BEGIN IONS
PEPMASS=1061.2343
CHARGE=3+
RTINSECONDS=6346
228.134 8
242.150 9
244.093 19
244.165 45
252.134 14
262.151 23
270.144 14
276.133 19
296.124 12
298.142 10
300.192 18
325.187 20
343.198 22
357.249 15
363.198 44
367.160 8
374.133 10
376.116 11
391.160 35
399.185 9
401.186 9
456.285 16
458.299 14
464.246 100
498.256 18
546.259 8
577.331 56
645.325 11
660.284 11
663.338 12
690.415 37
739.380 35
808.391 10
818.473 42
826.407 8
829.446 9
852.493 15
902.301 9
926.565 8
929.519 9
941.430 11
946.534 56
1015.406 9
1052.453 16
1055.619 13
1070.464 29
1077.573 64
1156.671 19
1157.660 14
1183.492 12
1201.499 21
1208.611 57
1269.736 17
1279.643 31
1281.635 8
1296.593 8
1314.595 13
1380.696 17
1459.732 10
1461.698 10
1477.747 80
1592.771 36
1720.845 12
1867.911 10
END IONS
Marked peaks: 244.165: y2, 357.249: y3, 458.299: y4, 926.565: y8, 1055.619: y9, 1156.671: y10, 1269.736: y11, 343.198: b3, 456.285: b4, 852.493: b8, 325.187: b3-18
Suggested sequence: LTQLPEAVGECESLTELVLTENQLLTLPK
Confidence: good, 90%
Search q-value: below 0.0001
Protein's organism: Homo sapiens
Observed mass: 3180.681 Da
Order not fixed by the main ion series: L1-Q3, P5-V8, G9-V18, N22-L25, P28-K29

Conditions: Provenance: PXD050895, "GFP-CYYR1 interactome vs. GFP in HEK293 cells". The biological source of the sample is Homo sapiens. The sample: strain: HEK293; material: cell lysate; extract: GFP-Trap affinity pull-down. Peptides were generated by digestion with trypsin. The instrument was Q Exactive HF-X, and the fragmentation method was HCD.